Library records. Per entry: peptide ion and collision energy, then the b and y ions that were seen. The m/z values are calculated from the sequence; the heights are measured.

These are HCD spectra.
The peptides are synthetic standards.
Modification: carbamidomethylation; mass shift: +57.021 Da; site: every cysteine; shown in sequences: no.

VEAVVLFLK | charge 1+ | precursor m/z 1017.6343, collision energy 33
147.1128	90	y1
229.1183	200	b2
260.1969	140	y2
300.1554	639	b3
399.2238	999	b4
407.2653	440	y3
498.2922	450	b5
520.3494	420	y4
611.3763	310	b6
619.4178	300	y5
758.4447	170	b7
789.5233	120	y7
871.5287	50	b8

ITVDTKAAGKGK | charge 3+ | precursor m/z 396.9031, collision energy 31
147.1128	150	y1
204.1343	310	y2
215.1390	270	b2
230.6475	10	y5^2+
266.1661	10	y6^2+
330.2136	140	y7^2+
332.2292	60	y3
380.7374	669	y8^2+
389.2507	220	y4
429.2400	190	b9^2+
438.2509	609	y9^2+
460.2878	350	y5
487.7851	749	y10^2+
493.2875	10	b10^2+
531.3250	889	y6
538.3090	999	y11^2+
659.4199	180	y7
760.4676	200	y8
857.4727	60	b9
875.4945	370	y9

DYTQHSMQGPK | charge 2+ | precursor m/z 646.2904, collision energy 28
147.1128	20	y1
244.1656	150	y2
279.0975	380	b2
301.1870	310	y3
380.1452	200	b3
392.6922	220	y7^2+
429.2456	100	y4
456.7214	180	y8^2+
507.2453	959	y9^2+
508.2038	50	b4
560.2861	160	y5
588.7770	619	y10^2+
645.2627	190	b5
647.3181	749	y6
732.2947	100	b6
784.3770	999	y7
863.3352	50	b7
912.4356	310	y8
991.3938	150	b8
1013.4833	310	y9
1048.4153	150	b9

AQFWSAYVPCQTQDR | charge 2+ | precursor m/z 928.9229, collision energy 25
175.1190	20	y1
200.1030	80	b2
290.1459	10	y2
347.1714	90	b3
519.2521	20	y4
533.2507	50	b4
620.2827	40	b5
647.3107	10	y5
691.3198	60	b6
755.8408	10	y12^2+
829.3750	20	y13^2+
854.3832	80	b7
904.3942	999	y7
953.4516	160	b8
1003.4626	190	y8
1166.5259	170	y9
1237.5630	90	y10
1324.5950	140	y11
1510.6743	30	y12

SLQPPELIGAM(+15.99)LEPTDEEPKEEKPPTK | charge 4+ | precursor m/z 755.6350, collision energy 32
147.1128	20	y1
201.1234	250	b2
329.1819	150	b3
345.2133	50	y3
442.2660	370	y4
478.7742	20	y8^2+
527.3006	150	y9^2+
542.2737	80	y14^3+
570.3610	50	y5
652.3301	30	b6
656.3432	60	y11^2+
699.4036	30	y6
713.8566	50	y12^2+
752.3752	20	y20^3+
764.3805	60	y13^2+
765.4141	100	b7
812.9069	999	y14^2+
828.4462	60	y7
865.4351	40	y23^3+
877.4282	210	y15^2+
892.4422	80	b24^3+
897.7859	420	y24^3+
933.9702	180	y16^2+
956.5411	20	y8
1006.5568	30	b10
1007.4879	50	y17^2+
1043.0065	20	y18^2+
1053.5939	180	y9
1071.5172	90	y19^2+
1096.5432	10	b20^2+
1128.0592	20	y20^2+
1153.5922	40	b11
1182.6365	40	y10
1297.6489	20	y23^2+
1311.6791	20	y11
1426.7061	20	y12
1624.8065	60	y14

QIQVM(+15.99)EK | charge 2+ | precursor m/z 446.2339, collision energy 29
147.1128	917	y1
242.1499	137	b2
276.1554	219	y2
423.1908	917	y3
522.2592	698	y4
650.3178	999	y5
763.4019	246	y6

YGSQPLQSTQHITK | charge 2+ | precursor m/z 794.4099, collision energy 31
147.1128	60	y1
221.0921	260	b2
248.1605	140	y2
308.1241	100	b3
361.2445	50	y3
436.1827	110	b4
471.7538	10	y8^2+
498.3035	110	y4
528.2958	20	y9^2+
533.2354	20	b5
576.8222	250	y10^2+
614.2913	10	b11^2+
626.3621	40	y5
646.3195	20	b6
712.8782	20	y13^2+
727.4097	80	y6
774.3781	30	b7
814.4418	260	y7
942.5003	150	y8
1055.5844	100	y9
1152.6372	999	y10
1227.5753	30	b11
1340.6593	30	b12

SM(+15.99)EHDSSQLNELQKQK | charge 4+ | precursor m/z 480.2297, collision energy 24
147.1128	100	y1
235.0747	150	b2
251.0917	100	b4^2+
275.1714	50	y2
308.6052	250	b5^2+
322.7081	150	y5^2+
352.1212	150	b6^2+
395.6372	100	b7^2+
403.2664	100	y3
444.2509	400	y7^2+
459.6665	200	b8^2+
500.7929	999	y8^2+
501.1762	100	b4
516.2086	100	b9^2+
518.9339	100	y13^3+
531.3250	300	y4
561.9481	699	y14^3+
564.8222	450	y9^2+
573.2300	100	b10^2+
608.3383	450	y10^2+
610.9598	649	y15^3+
637.7513	150	b11^2+
644.4090	150	y5
651.8542	300	y11^2+
703.2352	100	b6
709.3677	200	y12^2+
773.4516	100	y6
790.2672	50	b7
887.4945	100	y7
918.3258	150	b8